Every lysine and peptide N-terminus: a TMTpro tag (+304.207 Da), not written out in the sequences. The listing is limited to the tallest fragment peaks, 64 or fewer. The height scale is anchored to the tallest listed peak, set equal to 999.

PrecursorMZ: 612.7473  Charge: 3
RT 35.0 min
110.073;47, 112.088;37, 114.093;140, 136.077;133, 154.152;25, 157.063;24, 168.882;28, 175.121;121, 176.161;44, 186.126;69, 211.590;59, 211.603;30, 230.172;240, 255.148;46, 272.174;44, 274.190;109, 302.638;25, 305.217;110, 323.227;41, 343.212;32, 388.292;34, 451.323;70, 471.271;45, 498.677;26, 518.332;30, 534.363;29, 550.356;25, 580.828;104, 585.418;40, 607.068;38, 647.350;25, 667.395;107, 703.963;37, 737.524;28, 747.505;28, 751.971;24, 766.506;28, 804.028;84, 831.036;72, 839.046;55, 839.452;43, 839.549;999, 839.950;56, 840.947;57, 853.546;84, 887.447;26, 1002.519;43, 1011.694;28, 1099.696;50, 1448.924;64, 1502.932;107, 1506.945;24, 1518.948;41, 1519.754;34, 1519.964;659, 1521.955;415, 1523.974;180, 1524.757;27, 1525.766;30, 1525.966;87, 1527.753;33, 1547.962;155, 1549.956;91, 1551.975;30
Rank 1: KKPVQAPR [good]
PTMs: only the fixed ones
Molecular formula: C65[13C]21H149N17[15N]6O19
Precursor mass error: +14.9 ppm
Taxon: Mus musculus
Precursor neutral mass: 1835.220 Da
Order not fixed by the main ion series: P3-V4
Labelled peaks:
175.121 y1+
305.217 tag ion
667.395 y6+
1099.696 y7+
255.148 y2-NH3+
471.271 y4+
272.174 y2+
585.418 b2++
607.068 precursor-NH3+++
112.088 Imm-R-NH3
343.212 y3+
747.505 b5++
737.524 b1+
550.356 y7++

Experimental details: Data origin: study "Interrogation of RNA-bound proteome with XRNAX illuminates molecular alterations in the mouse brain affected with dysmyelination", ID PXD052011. Source organism: Mus musculus. Sample conditions: material: whole brain. The digestion used trypsin. Data were collected with HCD fragmentation on Q Exactive HF-X.